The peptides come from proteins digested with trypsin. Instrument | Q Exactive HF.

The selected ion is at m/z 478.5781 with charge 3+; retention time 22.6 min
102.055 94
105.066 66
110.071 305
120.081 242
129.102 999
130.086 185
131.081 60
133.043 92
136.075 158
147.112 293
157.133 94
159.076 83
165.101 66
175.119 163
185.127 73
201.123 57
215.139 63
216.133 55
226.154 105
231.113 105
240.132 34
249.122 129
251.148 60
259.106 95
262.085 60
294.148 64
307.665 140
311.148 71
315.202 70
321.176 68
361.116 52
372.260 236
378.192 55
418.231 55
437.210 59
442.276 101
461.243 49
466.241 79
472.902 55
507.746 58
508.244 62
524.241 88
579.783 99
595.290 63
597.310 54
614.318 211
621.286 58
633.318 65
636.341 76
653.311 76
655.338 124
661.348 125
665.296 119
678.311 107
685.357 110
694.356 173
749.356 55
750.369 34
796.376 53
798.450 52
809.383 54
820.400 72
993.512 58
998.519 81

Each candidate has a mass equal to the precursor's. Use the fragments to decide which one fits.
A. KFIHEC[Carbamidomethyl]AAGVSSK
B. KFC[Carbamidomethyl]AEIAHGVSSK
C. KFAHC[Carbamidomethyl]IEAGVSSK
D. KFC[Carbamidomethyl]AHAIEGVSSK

Select B (KFC[Carbamidomethyl]AEIAHGVSSK). Series b and y, matched ions: 5 for A, 12 for B, 5 for C and 6 for D.

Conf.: 99%
Matched peaks:
y1-H2O	129.102
imm H	110.071
y1	147.112
imm F	120.081
y6	614.318
y1-NH3	130.086
y6^2	307.665
y7	685.357
y11^2	579.783
imm E	102.055
imm C(cam)	133.043
y10	998.519
y12^2	653.311
b7	820.400
y3	321.176
b9^2 M+1	508.244
b9^2	507.746
b6	749.356
precursor-NH3^3	472.902
y2-H2O	216.133
y6-NH3	597.310
y8	798.450
internal-C[Carbamidomethyl]AE	361.116